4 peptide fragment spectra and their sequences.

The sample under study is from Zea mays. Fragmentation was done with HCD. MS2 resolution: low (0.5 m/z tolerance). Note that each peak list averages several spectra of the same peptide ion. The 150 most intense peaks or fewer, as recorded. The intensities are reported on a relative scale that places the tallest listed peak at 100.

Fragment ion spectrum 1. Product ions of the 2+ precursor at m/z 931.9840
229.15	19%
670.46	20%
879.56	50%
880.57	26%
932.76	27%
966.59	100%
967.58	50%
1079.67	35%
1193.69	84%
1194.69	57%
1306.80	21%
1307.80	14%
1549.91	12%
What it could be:
#1 DVVENINLSGGSFLGVSR: fairly high, 90%
Monoisotopic mass: 1861.9534 Da
Marked peaks: 879.56 = y(9), 966.59 = y(10), 1079.67 = y(11), 1193.69 = y(12), 1306.80 = y(13), 1549.91 = y(15), 670.46 = b(6), 967.58 = y(10) M+1, 1194.69 = y(12) M+1, 1307.80 = y(13) M+1

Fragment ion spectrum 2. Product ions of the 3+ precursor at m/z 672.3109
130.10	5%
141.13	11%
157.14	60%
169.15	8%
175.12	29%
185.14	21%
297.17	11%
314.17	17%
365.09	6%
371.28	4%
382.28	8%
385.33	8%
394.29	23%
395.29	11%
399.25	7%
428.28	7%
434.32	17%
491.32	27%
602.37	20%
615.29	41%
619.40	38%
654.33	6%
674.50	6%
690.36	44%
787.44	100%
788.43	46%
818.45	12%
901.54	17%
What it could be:
#1 AINGALEC(cam)NGNNPAQMNAR: fairly high, 90%
Monoisotopic mass: 2013.9109 Da; Protein match: Endochitinase A (CHIA, P29022); Residues: 241-259; Species: Zea mays
Marked peaks: 175.12 = y(1), 491.32 = y(4), 619.40 = y(5), 690.36 = y(6), 787.44 = y(7), 394.29 = y(7)²⁺, 901.54 = y(8), 185.14 = b(2), 602.37 = y(5)-NH3, 654.33 = b(13)-H2O²⁺, 399.25 = a(5), 157.14 = a(2) or y(1)-H2O, 788.43 = y(7) M+1

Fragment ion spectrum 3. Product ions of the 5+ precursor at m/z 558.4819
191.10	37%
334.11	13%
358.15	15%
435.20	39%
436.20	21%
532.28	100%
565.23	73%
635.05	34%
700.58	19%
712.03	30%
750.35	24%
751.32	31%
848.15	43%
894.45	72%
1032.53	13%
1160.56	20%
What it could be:
#1 ATEEVAAVDAHAHNLVEHGSAFPFLR: fairly high, 90%
Monoisotopic mass: 2787.3729 Da
Marked peaks: 435.20 = y(3), 532.28 = y(4), 750.35 = y(6), 894.45 = y(8), 1160.56 = y(10), 848.15 = y(15)²⁺, 635.05 = y(17)³⁺, 700.58 = y(19)-H2O³⁺ or b(14)-NH3²⁺

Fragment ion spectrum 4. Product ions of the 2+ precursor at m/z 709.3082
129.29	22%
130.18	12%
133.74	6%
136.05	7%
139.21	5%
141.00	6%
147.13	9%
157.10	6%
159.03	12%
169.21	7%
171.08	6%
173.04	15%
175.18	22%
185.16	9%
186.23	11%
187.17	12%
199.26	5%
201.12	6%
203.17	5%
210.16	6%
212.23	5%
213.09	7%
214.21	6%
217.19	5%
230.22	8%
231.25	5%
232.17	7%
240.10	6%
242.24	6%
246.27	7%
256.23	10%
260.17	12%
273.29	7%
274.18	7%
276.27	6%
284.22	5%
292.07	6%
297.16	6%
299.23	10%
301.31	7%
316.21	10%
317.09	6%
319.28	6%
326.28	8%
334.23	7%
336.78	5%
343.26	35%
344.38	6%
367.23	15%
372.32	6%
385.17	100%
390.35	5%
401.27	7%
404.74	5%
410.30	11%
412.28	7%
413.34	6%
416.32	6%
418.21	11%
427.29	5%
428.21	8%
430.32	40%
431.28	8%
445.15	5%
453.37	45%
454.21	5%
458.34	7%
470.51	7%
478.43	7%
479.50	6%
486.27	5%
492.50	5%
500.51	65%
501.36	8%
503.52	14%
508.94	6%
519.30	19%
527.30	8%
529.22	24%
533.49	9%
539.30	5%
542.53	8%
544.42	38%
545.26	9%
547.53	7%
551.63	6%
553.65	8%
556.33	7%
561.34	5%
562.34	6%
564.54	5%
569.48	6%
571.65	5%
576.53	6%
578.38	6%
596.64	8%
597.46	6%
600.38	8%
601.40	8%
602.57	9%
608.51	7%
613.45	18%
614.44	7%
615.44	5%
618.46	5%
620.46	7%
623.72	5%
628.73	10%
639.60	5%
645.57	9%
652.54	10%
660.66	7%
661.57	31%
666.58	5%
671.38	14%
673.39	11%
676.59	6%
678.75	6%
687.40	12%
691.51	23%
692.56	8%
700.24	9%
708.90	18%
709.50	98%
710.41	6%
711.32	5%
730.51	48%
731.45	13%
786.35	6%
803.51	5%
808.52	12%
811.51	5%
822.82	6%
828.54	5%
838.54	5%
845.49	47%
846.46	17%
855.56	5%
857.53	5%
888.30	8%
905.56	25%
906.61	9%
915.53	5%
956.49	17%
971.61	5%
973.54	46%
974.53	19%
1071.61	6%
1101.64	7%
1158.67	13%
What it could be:
#1 DGSGQQDWNSPAR: high, 99%
Monoisotopic mass: 1416.6018 Da
Marked peaks: 175.18 = y(1), 246.27 = y(2), 343.26 = y(3), 430.32 = y(4), 544.42 = y(5), 730.51 = y(6), 845.49 = y(7), 973.54 = y(8), 1101.64 = y(9), 1158.67 = y(10), 173.04 = b(2), 260.17 = b(3), 445.15 = b(5), 326.28 = y(3)-NH3, 412.28 = y(4)-H2O, 527.30 = y(5)-NH3, 956.49 = y(8)-NH3, 242.24 = b(3)-H2O, 299.23 = b(4)-H2O, 427.29 = b(5)-H2O, 428.21 = b(5)-NH3, 556.33 = b(6)-NH3, 671.38 = b(7)-NH3, 232.17 = a(3), 700.24 = precursor-H2O²⁺, 159.03 = immonium W, 431.28 = y(4) M+1, 545.26 = y(5) M+1, 731.45 = y(6) M+1, 846.46 = y(7) M+1, 974.53 = y(8) M+1